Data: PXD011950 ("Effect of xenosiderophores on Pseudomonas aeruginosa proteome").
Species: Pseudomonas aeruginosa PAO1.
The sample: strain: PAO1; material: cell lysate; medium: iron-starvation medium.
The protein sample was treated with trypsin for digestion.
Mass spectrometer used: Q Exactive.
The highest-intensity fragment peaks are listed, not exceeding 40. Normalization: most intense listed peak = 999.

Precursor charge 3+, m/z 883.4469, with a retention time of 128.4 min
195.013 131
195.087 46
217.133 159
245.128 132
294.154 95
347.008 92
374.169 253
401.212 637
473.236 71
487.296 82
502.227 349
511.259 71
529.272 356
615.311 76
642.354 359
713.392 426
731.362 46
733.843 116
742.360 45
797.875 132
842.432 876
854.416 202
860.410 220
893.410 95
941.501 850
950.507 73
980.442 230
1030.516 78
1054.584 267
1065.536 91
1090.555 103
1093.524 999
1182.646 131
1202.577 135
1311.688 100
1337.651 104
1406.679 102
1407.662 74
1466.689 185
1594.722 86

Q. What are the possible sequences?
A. SLEAQAHQDLPFEQLVEALQPER
Conf.: 99%

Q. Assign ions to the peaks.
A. 401.212 y3 +PER, 642.354 y5 +LQ, 713.392 y6 +A, 842.432 y7 +E, 941.501 y8 +V, 1054.584 y9 +L, 1182.646 y10 +Q, 1311.688 y11 +E, 980.442 b9, 1093.524 b10 +L, 1337.651 b12 +PF, 1466.689 b13 +E, 733.843 b13²⁺, 797.875 b14²⁺ +Q, 854.416 b15²⁺ +L, 511.259 y4-H2O, 217.133 int PF-CO, 245.128 int PF, 374.169 int PFE, 473.236 int DLPF, 502.227 int PFEQ, 615.311 int PFEQL
Looks chimeric with: GHVPFLDIAYQGFGNGIEEDAAAVR, charge 3, m/z 882.78; its peaks: 195.087 b2, 294.154 b3, 487.296 y5, 731.362 y7, 860.410 y8, 950.507 b9, 1030.516 y10